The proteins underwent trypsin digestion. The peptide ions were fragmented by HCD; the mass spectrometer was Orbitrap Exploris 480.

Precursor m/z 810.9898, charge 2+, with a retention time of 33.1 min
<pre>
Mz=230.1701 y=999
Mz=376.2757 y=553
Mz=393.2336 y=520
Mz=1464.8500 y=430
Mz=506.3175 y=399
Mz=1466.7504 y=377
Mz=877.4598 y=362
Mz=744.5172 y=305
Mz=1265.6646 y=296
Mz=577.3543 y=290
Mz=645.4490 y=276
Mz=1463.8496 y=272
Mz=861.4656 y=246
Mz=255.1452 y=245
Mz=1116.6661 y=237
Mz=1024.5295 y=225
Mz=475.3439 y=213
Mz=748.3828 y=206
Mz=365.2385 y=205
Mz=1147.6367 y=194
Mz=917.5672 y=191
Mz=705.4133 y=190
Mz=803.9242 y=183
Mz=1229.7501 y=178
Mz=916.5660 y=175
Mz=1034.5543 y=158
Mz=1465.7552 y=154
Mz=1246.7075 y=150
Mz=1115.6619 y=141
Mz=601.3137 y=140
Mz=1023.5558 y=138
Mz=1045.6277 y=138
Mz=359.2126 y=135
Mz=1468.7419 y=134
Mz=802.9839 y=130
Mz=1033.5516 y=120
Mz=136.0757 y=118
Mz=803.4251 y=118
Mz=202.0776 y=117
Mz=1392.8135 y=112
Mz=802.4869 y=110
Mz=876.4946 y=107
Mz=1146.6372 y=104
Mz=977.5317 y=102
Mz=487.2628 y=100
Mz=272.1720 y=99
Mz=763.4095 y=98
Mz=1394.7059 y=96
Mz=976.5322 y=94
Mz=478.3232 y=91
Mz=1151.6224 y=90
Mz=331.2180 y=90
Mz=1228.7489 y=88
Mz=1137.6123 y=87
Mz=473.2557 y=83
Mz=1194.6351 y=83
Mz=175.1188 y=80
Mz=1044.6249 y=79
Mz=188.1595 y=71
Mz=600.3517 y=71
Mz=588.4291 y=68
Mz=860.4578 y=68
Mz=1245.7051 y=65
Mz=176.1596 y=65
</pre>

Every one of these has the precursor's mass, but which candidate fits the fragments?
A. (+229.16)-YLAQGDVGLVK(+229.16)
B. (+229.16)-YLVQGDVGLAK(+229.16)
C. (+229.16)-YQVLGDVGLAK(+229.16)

The peptide is (+229.16)-YLAQGDVGLVK(+229.16) (A). The matched b and y ions number 18 for A, 6 for B and 4 for C.

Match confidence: 99%
Ions assigned:
y1 376.2757
y2 475.3439
y3 588.4291
y4 645.4490
y5 744.5172
y7 916.5660
y8 1044.6249
y9 1115.6619
y10 1228.7489
b1 393.2336
b2 506.3175
b3 577.3543
b4 705.4133
b6 877.4598
b7 976.5322
b8 1033.5516
b9 1146.6372
b10 1245.7051
a1 365.2385
a2 478.3232
immonium Y 136.0757
intact tag 230.1701
y7 isotope 917.5672
b7 isotope 977.5317